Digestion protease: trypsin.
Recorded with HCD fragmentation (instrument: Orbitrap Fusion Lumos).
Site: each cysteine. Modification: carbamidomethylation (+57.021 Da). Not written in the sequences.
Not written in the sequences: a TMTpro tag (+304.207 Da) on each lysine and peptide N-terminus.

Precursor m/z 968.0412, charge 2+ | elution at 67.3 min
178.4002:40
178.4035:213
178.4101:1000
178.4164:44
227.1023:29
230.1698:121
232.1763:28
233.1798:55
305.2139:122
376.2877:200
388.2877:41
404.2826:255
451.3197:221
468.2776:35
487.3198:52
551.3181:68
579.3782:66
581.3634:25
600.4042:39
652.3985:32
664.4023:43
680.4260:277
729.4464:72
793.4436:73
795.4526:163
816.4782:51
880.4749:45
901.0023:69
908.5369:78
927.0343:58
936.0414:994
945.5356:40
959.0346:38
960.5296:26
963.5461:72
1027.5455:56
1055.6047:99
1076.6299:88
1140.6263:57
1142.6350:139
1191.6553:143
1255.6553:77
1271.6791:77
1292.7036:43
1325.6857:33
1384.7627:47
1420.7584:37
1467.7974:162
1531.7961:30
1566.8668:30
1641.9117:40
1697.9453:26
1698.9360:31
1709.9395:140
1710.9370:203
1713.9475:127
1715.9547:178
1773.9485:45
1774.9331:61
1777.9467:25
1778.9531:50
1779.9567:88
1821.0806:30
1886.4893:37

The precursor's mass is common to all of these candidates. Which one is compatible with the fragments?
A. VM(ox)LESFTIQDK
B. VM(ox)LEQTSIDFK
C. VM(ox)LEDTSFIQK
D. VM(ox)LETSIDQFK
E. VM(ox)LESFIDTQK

E = VM(ox)LESFIDTQK. Matched b and y ions per candidate: 13 for A, 9 for B, 10 for C, 9 for D and 18 for E.

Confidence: 99%
Marked peaks: parent-CH4SO^2 at 936.0414; y3 at 680.4260; b1 at 404.2826; y1 at 451.3197; a1 at 376.2877; y4 at 795.4526; y10-CH4SO at 1467.7974; b8-CH4SO at 1191.6553; y7 at 1142.6350; intact tag at 305.2139; y6 at 1055.6047; b7-CH4SO at 1076.6299; y5 at 908.5369; y8 at 1271.6791; b8 at 1255.6553; b4 at 793.4436; b6-CH4SO at 963.5461; b4-CH4SO at 729.4464; b2 at 551.3181; y2 at 579.3782; b7 at 1140.6263; b6 at 1027.5455; b2-CH4SO at 487.3198; b5-CH4SO at 816.4782; y9 at 1384.7627; b5 at 880.4749; b3 at 664.4023; b9-CH4SO at 1292.7036; b3-CH4SO at 600.4042; parent-H2O^2 at 959.0346; b10-CH4SO at 1420.7584; y10 at 1531.7961